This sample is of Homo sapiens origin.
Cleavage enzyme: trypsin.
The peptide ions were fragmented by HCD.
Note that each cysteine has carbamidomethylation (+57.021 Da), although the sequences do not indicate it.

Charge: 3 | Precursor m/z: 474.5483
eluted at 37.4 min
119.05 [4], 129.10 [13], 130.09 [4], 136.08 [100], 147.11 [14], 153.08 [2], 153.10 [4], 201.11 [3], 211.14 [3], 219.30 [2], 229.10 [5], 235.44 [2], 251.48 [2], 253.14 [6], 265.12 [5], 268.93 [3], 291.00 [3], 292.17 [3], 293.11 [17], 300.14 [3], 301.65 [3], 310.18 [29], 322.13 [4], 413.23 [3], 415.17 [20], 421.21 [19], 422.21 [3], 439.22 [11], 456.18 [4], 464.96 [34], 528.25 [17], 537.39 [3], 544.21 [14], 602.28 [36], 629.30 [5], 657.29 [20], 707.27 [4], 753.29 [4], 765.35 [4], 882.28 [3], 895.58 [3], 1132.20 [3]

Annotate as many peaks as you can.
147.11 (y1), 310.18 (y2), 439.22 (y3), 602.28 (y4), 301.65 (y4++), 765.35 (y5), 211.14 (b2), 413.23 (b4), 528.25 (b5), 657.29 (b6), 129.10 (y1-H2O), 130.09 (y1-NH3), 292.17 (y2-H2O), 421.21 (y3-H2O), 629.30 (a6), 201.11 (int. PM-CO), 229.10 (int. PM), 265.12 (int. EY-CO), 293.11 (int. EY), 300.14 (int. PMA), 415.17 (int. PMAD), 456.18 (int. EYY), 544.21 (int. PMADE), 707.27 (int. PMADEY), 136.08 (imm. Y)

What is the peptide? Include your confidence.
IPMADEYYEYK
Posterior probability: 0.99
Could also be: none found

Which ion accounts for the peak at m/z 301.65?
The ion y4++ gives the peak at m/z 301.65; it corresponds to the last 4 residues (YEYK), charge 2+.

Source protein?
Protein FAM13C (FAM13C, Q8NE31), residues 553 to 563.